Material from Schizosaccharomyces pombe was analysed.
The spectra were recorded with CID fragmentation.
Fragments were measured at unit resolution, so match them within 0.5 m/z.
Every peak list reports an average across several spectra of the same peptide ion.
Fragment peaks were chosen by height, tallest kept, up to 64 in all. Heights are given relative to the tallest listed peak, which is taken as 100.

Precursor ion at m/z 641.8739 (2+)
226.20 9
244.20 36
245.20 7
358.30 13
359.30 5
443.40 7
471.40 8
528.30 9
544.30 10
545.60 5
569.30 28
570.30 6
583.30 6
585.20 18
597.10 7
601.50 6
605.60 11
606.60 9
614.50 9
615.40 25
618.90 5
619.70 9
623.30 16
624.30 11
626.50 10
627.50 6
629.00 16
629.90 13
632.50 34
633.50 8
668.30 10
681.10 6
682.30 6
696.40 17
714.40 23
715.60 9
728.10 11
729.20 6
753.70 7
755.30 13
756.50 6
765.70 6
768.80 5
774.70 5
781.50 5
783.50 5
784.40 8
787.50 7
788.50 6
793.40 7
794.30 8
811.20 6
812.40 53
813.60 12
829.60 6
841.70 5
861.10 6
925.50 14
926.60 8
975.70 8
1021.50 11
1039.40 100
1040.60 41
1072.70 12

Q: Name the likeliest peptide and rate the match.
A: LPFLGSVPIDPK
Match confidence: 0.99

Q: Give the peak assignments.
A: 244.20 -> y2+, 569.30 -> y5+, 668.30 -> y6+, 755.30 -> y7+, 812.40 -> y8+, 925.50 -> y9+, 1072.70 -> y10+, 358.30 -> b3+, 471.40 -> b4+, 528.30 -> b5+, 615.40 -> b6+, 714.40 -> b7+, 1039.40 -> b10+, 226.20 -> y2-H2O+, 696.40 -> b7-H2O+, 793.40 -> b8-H2O+, 1021.50 -> b10-H2O+, 443.40 -> a4+, 783.50 -> a8+, 632.50 -> p-H2O++, 570.30 -> y5+ M+1, 715.60 -> b7+ M+1, 813.60 -> y8+ M+1, 926.60 -> y9+ M+1, 1040.60 -> b10+ M+1

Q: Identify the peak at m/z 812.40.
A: At m/z 812.40 the ion is y8+, which denotes the last 8 residues (GSVPIDPK), charge 1+.

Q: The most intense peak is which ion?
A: m/z 1039.40 is due to b10+, that is, the first 10 residues (LPFLGSVPID), charge 1+.

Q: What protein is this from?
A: Probable cytosolic Fe-S cluster assembly factor SPAC806.02c (SPAC806.02c, Q9UT57), residues 225 to 236.